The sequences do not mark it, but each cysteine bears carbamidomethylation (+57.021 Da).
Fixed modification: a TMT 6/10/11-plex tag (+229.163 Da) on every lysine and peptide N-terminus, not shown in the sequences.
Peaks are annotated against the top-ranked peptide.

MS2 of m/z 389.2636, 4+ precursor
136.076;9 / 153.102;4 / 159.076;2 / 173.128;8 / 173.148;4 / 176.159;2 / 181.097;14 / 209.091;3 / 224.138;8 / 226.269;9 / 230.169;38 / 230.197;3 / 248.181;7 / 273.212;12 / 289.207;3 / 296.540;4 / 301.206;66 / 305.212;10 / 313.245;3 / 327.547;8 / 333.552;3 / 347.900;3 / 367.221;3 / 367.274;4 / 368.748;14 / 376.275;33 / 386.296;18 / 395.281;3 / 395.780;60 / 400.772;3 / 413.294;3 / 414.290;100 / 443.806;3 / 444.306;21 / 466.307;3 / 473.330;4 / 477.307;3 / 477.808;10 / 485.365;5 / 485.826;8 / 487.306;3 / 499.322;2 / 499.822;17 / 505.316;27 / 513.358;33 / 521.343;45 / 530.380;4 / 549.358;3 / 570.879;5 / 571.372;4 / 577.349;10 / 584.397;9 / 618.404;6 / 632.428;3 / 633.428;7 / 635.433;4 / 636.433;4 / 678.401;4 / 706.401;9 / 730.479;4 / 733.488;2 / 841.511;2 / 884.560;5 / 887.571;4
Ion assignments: {"y1": 376.275, "y2++": 367.274, "y3++": 395.780, "y4++": 444.306, "y4+++": 296.540, "y5++": 485.826, "y6++": 521.343, "y6+++": 347.900, "y7++": 570.879, "b1": 301.206, "b2": 414.290, "b3": 513.358, "b4": 584.397, "y5-NH3++": 477.307, "a1": 273.212, "a2": 386.296, "a3": 485.365, "int(T[-18.0106]P-CO)": 153.102, "int(T[-18.0106]P)": 181.097, "cleaved tag": 230.169}
Plausible peptides:
1. ALVAT[-18.0106]PGKK [probable]
Chemical formula: C64[13C]12H131N14[15N]3O16 | Calculated monoisotopic mass: 1553.0273 Da | Matched intensity: 66% | Cleavages seen: 8 of 8 | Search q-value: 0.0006 | From protein: Nucleolin (NCL, P19338) | Protein positions: 117-125 | Organism: Homo sapiens | Measured neutral mass: 1553.025 Da | Residues the ladder does not order: none

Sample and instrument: In terms of species, the sample is from Homo sapiens. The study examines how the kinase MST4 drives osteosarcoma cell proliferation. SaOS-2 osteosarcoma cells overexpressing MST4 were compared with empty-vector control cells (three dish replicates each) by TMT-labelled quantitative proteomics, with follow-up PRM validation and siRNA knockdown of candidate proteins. Recorded for this sample: strain: SaOS-2; material: osteosarcoma cells; tmt mix: MST4 overexpression and empty vector control, three replicates each. Proteolysis: trypsin. Fragmentation was carried out by HCD, with Orbitrap Fusion as the instrument.